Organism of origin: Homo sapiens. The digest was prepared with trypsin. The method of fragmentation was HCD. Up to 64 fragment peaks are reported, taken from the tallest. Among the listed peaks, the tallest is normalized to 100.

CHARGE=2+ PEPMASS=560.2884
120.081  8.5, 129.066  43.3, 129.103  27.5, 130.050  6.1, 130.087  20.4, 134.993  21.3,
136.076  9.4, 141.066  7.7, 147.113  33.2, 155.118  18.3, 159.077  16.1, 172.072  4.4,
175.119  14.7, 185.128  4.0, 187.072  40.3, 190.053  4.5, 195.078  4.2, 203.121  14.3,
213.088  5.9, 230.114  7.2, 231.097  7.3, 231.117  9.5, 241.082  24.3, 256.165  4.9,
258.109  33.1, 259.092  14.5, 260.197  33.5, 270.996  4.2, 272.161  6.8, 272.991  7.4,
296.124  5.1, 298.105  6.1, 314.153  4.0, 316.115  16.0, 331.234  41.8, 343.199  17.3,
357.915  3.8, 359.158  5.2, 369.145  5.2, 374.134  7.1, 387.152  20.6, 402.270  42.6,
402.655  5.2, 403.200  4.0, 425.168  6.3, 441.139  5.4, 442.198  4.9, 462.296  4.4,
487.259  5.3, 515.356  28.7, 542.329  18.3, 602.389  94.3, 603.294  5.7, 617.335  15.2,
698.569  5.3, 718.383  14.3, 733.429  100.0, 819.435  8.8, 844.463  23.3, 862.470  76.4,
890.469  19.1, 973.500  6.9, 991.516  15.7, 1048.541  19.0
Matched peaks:
* 733.429 = y7
* 602.389 = y6
* 862.470 = y8
* 129.066 = b2
* 402.270 = y4
* 331.234 = y3
* 187.072 = internal GQ(deam)
* 260.197 = y2
* 147.113 = y1
* 258.109 = b3
* 515.356 = y5
* 129.103 = y1-H2O
* 241.082 = b3-NH3
* 844.463 = y8-H2O
* 387.152 = b4
* 130.087 = y1-NH3
* 1048.541 = y10
* 343.199 = internal SLAA
* 159.077 = internal GQ(deam)-CO
* 316.115 = internal GQ(deam)E
* 991.516 = y9
* 259.092 = internal Q(deam)E
* 231.097 = internal Q(deam)E-CO
* 230.114 = a3
* 973.500 = y9-H2O
* 272.161 = internal SLA
* 298.105 = internal GQ(deam)E-H2O
* 487.259 = y9-H2O++
* 369.145 = b4-H2O
* 359.158 = a4
* 256.165 = internal LAA
* 185.128 = internal LA
* 403.200 = internal MSLA
Rank 1: AGQ(deam)EMSLAALK (99%)
Chemical formula: C47H82N12O17S
Mass error: -1.7 ppm
Share of listed intensity explained: 76%
Bond coverage: 10 of 10
Measured neutral mass: 1118.562 Da
Order not shown by the fragments: none